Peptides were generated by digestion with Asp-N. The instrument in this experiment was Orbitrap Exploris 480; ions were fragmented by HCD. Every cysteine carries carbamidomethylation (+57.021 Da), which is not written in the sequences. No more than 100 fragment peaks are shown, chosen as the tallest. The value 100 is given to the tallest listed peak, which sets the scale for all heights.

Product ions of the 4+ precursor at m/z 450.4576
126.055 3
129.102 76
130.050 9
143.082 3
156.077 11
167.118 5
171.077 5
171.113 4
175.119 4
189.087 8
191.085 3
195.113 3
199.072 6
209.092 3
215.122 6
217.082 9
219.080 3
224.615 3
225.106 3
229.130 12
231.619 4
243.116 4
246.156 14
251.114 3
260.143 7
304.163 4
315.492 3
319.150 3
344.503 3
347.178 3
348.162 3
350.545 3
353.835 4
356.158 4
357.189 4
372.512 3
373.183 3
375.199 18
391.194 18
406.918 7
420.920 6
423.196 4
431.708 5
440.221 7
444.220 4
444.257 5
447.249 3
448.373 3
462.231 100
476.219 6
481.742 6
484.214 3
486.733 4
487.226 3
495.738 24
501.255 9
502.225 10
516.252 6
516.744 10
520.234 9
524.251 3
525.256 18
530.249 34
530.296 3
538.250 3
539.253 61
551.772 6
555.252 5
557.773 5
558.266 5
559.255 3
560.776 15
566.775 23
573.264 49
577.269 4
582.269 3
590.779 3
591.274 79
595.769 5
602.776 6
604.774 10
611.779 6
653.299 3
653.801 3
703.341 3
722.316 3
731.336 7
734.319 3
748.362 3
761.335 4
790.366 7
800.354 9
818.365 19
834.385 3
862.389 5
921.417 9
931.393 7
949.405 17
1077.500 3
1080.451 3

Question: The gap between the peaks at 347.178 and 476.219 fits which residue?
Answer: The spacing of 129.041 matches glutamate (E), whose residue mass is 129.043.

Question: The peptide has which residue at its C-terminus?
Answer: Residue: alanine (A).

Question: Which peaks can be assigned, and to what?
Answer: [(246.156, "y2 +RA"), (375.199, "y3 +E"), (462.231, "y4 +S"), (231.619, "y4(2+)"), (591.274, "y5 +E"), (722.316, "y6 +M"), (611.779, "y10(2+)"), (260.143, "b2 +KM"), (347.178, "b3 +S"), (476.219, "b4 +E"), (577.269, "b5 +T"), (431.708, "b7(2+) +ER"), (495.738, "b8(2+) +Q"), (1077.500, "b9 +S"), (539.253, "b9(2+)"), (604.774, "b10(2+) +M"), (229.130, "y2-17"), (357.189, "y3-18"), (444.220, "y4-18"), (573.264, "y5-18"), (538.250, "y9-18(2+)"), (602.776, "y10-18(2+)"), (653.299, "y11-18(2+)"), (761.335, "y13-18(2+)"), (243.116, "b2-17"), (559.255, "b5-18"), (423.196, "b7-17(2+)"), (486.733, "b8-18(2+)"), (487.226, "b8-17(2+)"), (530.249, "b9-18(2+)"), (595.769, "b10-18(2+)"), (189.087, "SE-28 internal"), (191.085, "MS-28 internal"), (199.072, "SE-18 internal"), (217.082, "SE internal"), (219.080, "MS internal"), (373.183, "SER internal"), (502.225, "ESER internal"), (653.801, "y11-18(2+) M+1")]

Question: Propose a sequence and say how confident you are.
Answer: {"KMSETERQSMESERA": "99%"}

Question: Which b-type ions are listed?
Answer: b2, b3, b4, b5, b7, b8, b9 and b10.

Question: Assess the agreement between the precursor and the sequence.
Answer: Theory gives m/z 450.4569; the error is then +1.5 ppm.